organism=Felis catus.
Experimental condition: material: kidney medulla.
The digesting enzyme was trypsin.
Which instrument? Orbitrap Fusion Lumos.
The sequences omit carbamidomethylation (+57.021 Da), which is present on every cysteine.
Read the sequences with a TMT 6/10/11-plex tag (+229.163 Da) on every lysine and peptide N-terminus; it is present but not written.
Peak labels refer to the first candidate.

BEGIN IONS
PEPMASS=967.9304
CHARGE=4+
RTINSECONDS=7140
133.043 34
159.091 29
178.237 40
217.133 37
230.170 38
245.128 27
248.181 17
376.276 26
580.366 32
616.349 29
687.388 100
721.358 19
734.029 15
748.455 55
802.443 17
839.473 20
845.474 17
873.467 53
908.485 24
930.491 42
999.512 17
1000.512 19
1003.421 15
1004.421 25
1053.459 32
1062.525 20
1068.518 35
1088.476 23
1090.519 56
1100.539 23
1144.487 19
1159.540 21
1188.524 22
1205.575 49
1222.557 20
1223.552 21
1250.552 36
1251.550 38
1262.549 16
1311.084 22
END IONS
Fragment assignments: C(cam) immonium (133.04); W immonium (159.09); internal PF-CO (217.13); whole tag (230.17); internal PF (245.13); y_1 (376.28); y_3 (580.37); b_4 (616.35); b_5 (687.39); y_10 2+ (721.36); y_5 (748.46); a_6 (845.47); b_6 (873.47); y_6 (908.49); b_7 (930.49); y_14 2+ (1003.42); a_8 (1062.53); y_7 (1068.52); y_16 2+ (1088.48); b_8 (1090.52); y_8 (1205.58); a_9 (1222.56); a_9 M+1 (1223.55); b_9 (1250.55); b_9 M+1 (1251.55)
Ranking:
- LQ[Deamidated]SGAWGCCPFAQAVCCEDHVHCCPAGFK - 95%
Modifications: deamidation on Q2; Error: +0.3 ppm; Matched intensity: 73%; Bonds covered: 15 of 28; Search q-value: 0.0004; Protein: G-protein coupled receptors family 2 profile 1 domain-containing protein (GRN, A0ABI7ZKN1); Species: Felis catus; Residues the ladder does not order: L1-G4, P10-Q13, A14-V15, C16-D19, H20-V21, P25-A26, G27-F28